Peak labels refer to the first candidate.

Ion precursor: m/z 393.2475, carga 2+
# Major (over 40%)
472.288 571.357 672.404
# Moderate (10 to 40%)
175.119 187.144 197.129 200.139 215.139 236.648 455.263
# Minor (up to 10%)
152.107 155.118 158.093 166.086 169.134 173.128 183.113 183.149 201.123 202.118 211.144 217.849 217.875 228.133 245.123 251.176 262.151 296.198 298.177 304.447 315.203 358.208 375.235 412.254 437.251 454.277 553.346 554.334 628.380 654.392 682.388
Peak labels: 158.09 -> y1-17, 173.13 -> int. TV-28, 175.12 -> y1, 183.11 -> int. TV-18, 183.15 -> int. PL-28, 187.14 -> a2, 197.13 -> b2-18, 201.12 -> int. TV, 211.14 -> int. PL, 215.14 -> b2, 228.13 -> y4-17(2+), 236.65 -> y4(2+), 245.12 -> y2-17, 262.15 -> y2, 296.20 -> b3-18, 298.18 -> int. TVP, 358.21 -> y3-17, 375.24 -> y3, 454.28 -> y4-18, 455.26 -> y4-17, 472.29 -> y4, 553.35 -> y5-18, 554.33 -> y5-17, 571.36 -> y5, 654.39 -> y6-18, 672.40 -> y6
Candidate: ITVPLSR
P(correct): 0.99
Other possibilities: nothing close
Mods: none; Cleavages seen: 6 of 6; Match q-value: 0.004; Source protein: Delta-1-pyrroline-5-carboxylate synthase (ALDH18A1, P54886); Location: 49-55; Measured neutral mass: 784.480 Da; Residues whose order the peaks leave open: none

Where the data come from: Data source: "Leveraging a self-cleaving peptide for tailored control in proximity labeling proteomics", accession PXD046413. Organism of origin: Homo sapiens. Conditions of this sample: material: cells; extract: streptavidin pull-down of biotinylated proteins. The protease here was trypsin. Instrument | Q Exactive HF. Multiply charged fragments may be listed at their singly charged m/z, since the data were charge-deconvoluted.